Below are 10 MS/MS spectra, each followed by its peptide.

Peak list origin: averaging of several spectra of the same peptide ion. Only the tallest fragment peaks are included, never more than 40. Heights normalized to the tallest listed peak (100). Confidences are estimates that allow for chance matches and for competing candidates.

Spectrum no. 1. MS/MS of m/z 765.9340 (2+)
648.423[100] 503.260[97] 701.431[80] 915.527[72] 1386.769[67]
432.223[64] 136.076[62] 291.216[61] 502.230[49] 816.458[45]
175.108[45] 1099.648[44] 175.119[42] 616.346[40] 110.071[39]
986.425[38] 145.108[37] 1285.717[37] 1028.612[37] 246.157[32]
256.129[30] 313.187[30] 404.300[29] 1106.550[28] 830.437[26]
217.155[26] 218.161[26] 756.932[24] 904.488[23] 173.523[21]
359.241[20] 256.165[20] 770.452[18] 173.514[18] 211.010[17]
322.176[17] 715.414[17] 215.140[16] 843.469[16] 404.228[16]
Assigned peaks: 175.119 = y1; 359.241 = y3; 701.431 = y7; 816.458 = y8; 915.527 = y9; 1028.612 = y10; 1099.648 = y11; 1285.717 = y13; 246.157 = b1; 432.223 = b3; 503.260 = b4; 616.346 = b5; 715.414 = b6; 830.437 = b7; 218.161 = a1; 404.228 = a3; 756.932 = parent-18^2+; 256.165 = int(AAL); 145.108 = tag ion
Peptide call: [+144.1021]-TGEAIVDAALSALR
Match probability: 99%
Bond coverage: 8 of 13
Stretches of unproven order: G2-E3, A8-S11, A12-L13

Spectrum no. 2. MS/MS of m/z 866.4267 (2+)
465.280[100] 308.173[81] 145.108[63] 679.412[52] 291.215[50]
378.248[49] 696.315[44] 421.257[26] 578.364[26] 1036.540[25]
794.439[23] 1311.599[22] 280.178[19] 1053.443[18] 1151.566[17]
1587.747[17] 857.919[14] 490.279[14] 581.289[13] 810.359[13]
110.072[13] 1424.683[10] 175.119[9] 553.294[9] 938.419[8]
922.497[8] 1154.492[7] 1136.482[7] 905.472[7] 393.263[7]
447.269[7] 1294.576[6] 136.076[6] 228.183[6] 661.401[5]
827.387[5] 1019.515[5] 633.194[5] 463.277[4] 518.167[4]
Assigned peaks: 291.215 = y1; 378.248 = y2; 465.280 = y3; 578.364 = y4; 679.412 = y5; 794.439 = y6; 922.497 = y7; 1036.540 = y8; 1151.566 = y9; 1311.599 = y10; 1424.683 = y11; 308.173 = b1; 421.257 = b2; 581.289 = b3; 696.315 = b4; 810.359 = b5; 938.419 = b6; 1053.443 = b7; 1154.492 = b8; 447.269 = y3-18; 661.401 = y5-18; 905.472 = y7-17; 1019.515 = y8-17; 1294.576 = y10-17; 1136.482 = b8-18; 280.178 = a1; 393.263 = a2; 553.294 = a3; 857.919 = parent-17^2+; 518.167 = int(C[+57.0215]DNQ); 136.076 = immonium Y; 145.108 = tag ion
Peptide call: [+144.1021]-YIC[+57.0215]DNQDTISSK[+144.1021]
Match probability: 99%
Bond coverage: 11 of 11
Stretches of unproven order: none

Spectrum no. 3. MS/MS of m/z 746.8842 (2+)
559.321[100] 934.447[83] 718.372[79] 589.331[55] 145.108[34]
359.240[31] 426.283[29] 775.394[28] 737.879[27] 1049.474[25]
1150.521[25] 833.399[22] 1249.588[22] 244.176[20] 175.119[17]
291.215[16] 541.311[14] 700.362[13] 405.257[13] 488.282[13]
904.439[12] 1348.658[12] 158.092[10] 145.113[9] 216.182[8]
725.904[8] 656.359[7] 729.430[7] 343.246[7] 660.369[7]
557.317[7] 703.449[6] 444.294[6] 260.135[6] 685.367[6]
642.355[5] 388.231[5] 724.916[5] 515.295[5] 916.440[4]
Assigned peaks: 175.119 = y1; 359.240 = y3; 488.282 = y4; 589.331 = y5; 718.372 = y6; 833.399 = y7; 934.447 = y8; 1049.474 = y9; 1150.521 = y10; 1249.588 = y11; 244.176 = b1; 343.246 = b2; 444.294 = b3; 559.321 = b4; 660.369 = b5; 775.394 = b6; 904.439 = b7; 158.092 = y1-17; 700.362 = y6-18; 916.440 = y8-18; 426.283 = b3-18; 541.311 = b4-18; 642.355 = b5-18; 216.182 = a1; 737.879 = parent-18^2+; 145.108 = tag ion
Peptide call: [+144.1021]-VVTDTDETELAR
Match probability: 99%
Bond coverage: 10 of 11
Stretches of unproven order: L10-A11

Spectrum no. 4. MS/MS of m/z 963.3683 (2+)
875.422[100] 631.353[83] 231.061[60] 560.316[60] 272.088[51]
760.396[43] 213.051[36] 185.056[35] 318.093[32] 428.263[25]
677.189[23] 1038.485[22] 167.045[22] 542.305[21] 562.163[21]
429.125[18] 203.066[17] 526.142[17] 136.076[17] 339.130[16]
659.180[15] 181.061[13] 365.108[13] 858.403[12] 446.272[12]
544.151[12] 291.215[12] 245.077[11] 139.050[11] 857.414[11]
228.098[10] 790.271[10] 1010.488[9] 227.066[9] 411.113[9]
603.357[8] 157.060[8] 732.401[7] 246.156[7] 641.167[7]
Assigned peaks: 246.156 = b1; 446.272 = b3; 560.316 = b4; 631.353 = b5; 760.396 = b6; 875.422 = b7; 1038.485 = b8; 203.066 = y2-98; 318.093 = y3-98; 562.163 = y5-98; 677.189 = y6-98; 790.271 = y7-98; 428.263 = b3-18; 542.305 = b4-18; 857.414 = b7-18; 858.403 = b7-17; 603.357 = a5; 732.401 = a6; 1010.488 = a8; 227.066 = int(ED-18); 231.061 = int(DD); 245.077 = int(ED); 136.076 = immonium Y
Peptide call: [+144.1021]-TLSNAEDYLDDEDS[+79.9663]D
Match probability: 99%
Bond coverage: 7 of 14
Stretches of unproven order: L2-S3, L9-D15

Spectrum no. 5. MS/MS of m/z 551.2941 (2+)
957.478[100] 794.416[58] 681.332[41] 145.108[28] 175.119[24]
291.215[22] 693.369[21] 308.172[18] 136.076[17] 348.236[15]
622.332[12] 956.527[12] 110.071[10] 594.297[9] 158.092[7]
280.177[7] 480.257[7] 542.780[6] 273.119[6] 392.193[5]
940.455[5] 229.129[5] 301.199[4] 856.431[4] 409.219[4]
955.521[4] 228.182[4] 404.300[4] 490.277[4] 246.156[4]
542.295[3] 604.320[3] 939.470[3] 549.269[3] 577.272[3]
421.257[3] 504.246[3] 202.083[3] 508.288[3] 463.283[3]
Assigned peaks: 175.119 = y1; 246.156 = y2; 409.219 = y3; 480.257 = y4; 594.297 = y5; 681.332 = y6; 794.416 = y7; 308.172 = b1; 421.257 = b2; 508.288 = b3; 622.332 = b4; 693.369 = b5; 856.431 = b6; 158.092 = y1-17; 229.129 = y2-17; 392.193 = y3-17; 577.272 = y5-17; 490.277 = b3-18; 604.320 = b4-18; 280.177 = a1; 542.780 = parent-17^2+; 202.083 = int(SN); 273.119 = int(SNA); 136.076 = immonium Y; 145.108 = tag ion
Peptide call: [+144.1021]-YLSNAYAR
Match probability: 99%
Bond coverage: 7 of 7
Stretches of unproven order: none

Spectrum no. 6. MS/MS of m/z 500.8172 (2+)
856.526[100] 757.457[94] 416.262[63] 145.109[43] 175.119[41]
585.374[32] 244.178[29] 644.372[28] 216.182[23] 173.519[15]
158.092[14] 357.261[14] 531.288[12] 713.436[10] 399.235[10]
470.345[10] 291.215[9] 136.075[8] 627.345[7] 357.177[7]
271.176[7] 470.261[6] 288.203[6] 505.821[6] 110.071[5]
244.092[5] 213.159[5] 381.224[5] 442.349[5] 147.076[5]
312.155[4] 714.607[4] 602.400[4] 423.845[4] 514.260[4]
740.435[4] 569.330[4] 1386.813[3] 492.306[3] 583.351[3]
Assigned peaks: 175.119 = y1; 288.203 = y2; 416.262 = y3; 531.288 = y4; 644.372 = y5; 757.457 = y6; 244.178 = b1; 357.261 = b2; 470.345 = b3; 585.374 = b4; 713.436 = b5; 158.092 = y1-17; 271.176 = y2-17; 399.235 = y3-17; 514.260 = y4-17; 627.345 = y5-17; 740.435 = y6-17; 216.182 = a1; 442.349 = a3; 492.306 = parent-17^2+; 244.092 = int(DQ); 357.177 = int(LDQ); 470.261 = int(LLDQ); 145.109 = tag ion
Peptide call: [+144.1021]-VLLDQLR
Match probability: 99%
Bond coverage: 6 of 6
Stretches of unproven order: none

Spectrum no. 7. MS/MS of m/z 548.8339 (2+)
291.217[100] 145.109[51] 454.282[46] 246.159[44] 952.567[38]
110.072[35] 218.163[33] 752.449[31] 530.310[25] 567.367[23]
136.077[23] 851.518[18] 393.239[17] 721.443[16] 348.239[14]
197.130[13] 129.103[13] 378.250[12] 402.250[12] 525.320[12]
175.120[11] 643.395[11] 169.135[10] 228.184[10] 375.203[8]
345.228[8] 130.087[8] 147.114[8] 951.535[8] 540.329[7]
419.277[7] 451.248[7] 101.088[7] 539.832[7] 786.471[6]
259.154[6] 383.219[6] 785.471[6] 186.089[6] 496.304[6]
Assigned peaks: 291.217 = y1; 454.282 = y2; 567.367 = y3; 752.449 = y5; 851.518 = y6; 246.159 = b1; 345.228 = b2; 402.250 = b3; 530.310 = b4; 643.395 = b5; 218.163 = a1; 539.832 = parent-18^2+; 540.329 = parent-17^2+; 186.089 = int(GQ); 136.077 = immonium Y; 145.109 = tag ion
Peptide call: [+144.1021]-TVGQLYK[+144.1021]
Match probability: 99%
Bond coverage: 6 of 6
Stretches of unproven order: none

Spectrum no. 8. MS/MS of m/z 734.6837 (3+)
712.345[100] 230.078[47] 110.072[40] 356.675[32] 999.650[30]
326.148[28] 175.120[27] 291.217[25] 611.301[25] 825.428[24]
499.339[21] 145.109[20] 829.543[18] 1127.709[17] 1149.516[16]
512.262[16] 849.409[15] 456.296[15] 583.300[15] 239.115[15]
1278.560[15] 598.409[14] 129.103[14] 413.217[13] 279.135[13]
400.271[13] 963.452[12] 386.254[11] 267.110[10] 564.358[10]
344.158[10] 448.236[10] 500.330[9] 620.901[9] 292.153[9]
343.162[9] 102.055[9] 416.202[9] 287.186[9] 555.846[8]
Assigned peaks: 175.120 = y1; 448.236 = y3; 611.301 = y4; 849.409 = y6; 963.452 = y7; 1149.516 = y9; 1278.560 = y10; 512.262 = b3; 583.300 = b4; 292.153 = b4^2+; 712.345 = b5; 356.675 = b5^2+; 825.428 = b6; 413.217 = b6^2+; 416.202 = y6-18^2+; 239.115 = int(HT); 267.110 = int(HE); 102.055 = immonium E; 110.072 = immonium H; 145.109 = tag ion
Peptide call: [+144.1021]-THEAEIVEGENHTYC[+57.0215]IR
Match probability: 98%
Bond coverage: 11 of 16
Stretches of unproven order: T1-E3, G9-E10, H12-T13, C15-I16

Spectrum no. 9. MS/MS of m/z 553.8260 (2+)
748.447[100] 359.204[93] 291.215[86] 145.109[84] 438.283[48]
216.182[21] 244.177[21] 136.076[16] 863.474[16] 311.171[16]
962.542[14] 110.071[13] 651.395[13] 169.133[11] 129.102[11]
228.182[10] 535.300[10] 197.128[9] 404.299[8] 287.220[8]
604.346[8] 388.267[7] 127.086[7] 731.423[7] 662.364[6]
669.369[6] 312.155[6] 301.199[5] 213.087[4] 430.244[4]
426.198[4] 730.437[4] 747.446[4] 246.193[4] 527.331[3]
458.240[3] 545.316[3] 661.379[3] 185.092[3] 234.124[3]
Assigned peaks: 291.215 = y1; 438.283 = y2; 651.395 = y4; 748.447 = y5; 863.474 = y6; 244.177 = b1; 359.204 = b2; 669.369 = b5; 535.300 = y3-17; 731.423 = y5-17; 216.182 = a1; 545.316 = parent-17^2+; 169.133 = int(PV-28); 185.092 = int(DP-28); 197.128 = int(PV); 213.087 = int(DP); 311.171 = int(PVN); 312.155 = int(DPV); 426.198 = int(DPVN); 458.240 = int(PVNF); 145.109 = tag ion
Peptide call: [+144.1021]-VDPVNFK[+144.1021]
Match probability: 99%
Bond coverage: 5 of 6
Stretches of unproven order: V4-N5

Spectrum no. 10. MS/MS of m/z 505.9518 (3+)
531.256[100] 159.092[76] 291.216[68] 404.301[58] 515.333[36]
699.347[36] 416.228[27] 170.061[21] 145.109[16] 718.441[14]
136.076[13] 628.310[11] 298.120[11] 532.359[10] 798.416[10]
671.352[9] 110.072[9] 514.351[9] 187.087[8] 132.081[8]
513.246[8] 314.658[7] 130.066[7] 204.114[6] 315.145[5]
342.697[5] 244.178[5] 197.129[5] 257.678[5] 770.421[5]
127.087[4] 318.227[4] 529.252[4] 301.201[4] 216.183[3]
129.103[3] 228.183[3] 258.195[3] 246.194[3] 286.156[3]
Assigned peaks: 291.216 = y1; 404.301 = y2; 532.359 = y3; 718.441 = y4; 244.178 = b1; 301.201 = b2; 416.228 = b3; 531.256 = b4; 628.310 = b5; 699.347 = b6; 798.416 = b7; 514.351 = y3-18; 515.333 = y3-17; 513.246 = b4-18; 216.183 = a1; 671.352 = a6; 770.421 = a7; 286.156 = int(VW); 315.145 = int(WQ); 159.092 = immonium W; 145.109 = tag ion
Peptide call: [+144.1021]-VGDDPAVWQLK[+144.1021]
Match probability: 99%
Bond coverage: 10 of 10
Stretches of unproven order: none

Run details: Sample species: Plasmodium falciparum. Fragmentation: HCD.